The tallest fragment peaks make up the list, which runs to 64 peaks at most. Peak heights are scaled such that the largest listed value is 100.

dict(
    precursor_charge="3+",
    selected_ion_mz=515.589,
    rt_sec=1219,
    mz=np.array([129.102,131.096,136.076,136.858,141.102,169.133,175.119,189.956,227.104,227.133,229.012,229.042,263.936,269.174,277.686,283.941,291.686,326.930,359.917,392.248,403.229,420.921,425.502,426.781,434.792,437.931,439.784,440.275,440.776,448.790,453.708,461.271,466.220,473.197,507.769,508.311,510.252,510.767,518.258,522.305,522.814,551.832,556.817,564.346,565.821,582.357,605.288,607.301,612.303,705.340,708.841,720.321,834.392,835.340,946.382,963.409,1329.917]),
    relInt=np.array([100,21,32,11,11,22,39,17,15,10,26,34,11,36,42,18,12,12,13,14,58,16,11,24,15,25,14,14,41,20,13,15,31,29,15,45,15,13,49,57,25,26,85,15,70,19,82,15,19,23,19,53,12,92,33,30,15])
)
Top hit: KKEPVQDDSDLDR, high
Modifications: none; Theoretical neutral mass: 1543.7478 Da; Share of listed intensity explained: 38%; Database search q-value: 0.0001; Source protein: Cytoplasmic dynein 1 intermediate chain 1 (DYNC1I1, O14576); Residues: 42-54; Species: Homo sapiens
Interpreted peaks: 129.102 (b_2 2+); 175.119 (y_1); 291.686 (b_5 2+); 403.229 (y_3); 473.197 (y_8-H2O 2+); 518.258 (y_4); 564.346 (b_5-H2O); 582.357 (b_5); 605.288 (y_5); 708.841 (y_12 2+); 720.321 (y_6); 835.340 (y_7); 946.382 (y_8-NH3); 963.409 (y_8)

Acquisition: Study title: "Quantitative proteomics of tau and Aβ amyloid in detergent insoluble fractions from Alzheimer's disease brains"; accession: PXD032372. The sample was taken from Homo sapiens. Sarkosyl-insoluble pellets from frontal cortex of Alzheimer's disease brains were analysed by quantitative proteomics to measure amyloid-beta and tau peptides and their modifications. All runs are from AD brains; there is no control group. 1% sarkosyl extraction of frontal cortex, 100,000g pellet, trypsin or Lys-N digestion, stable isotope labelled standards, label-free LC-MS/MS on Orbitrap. Conditions of this sample: material: frontal cortex; clinical group: Alzheimer's disease. The peptides come from proteins digested with Lys-N. Spectra were acquired by HCD fragmentation; the instrument was Orbitrap Eclipse.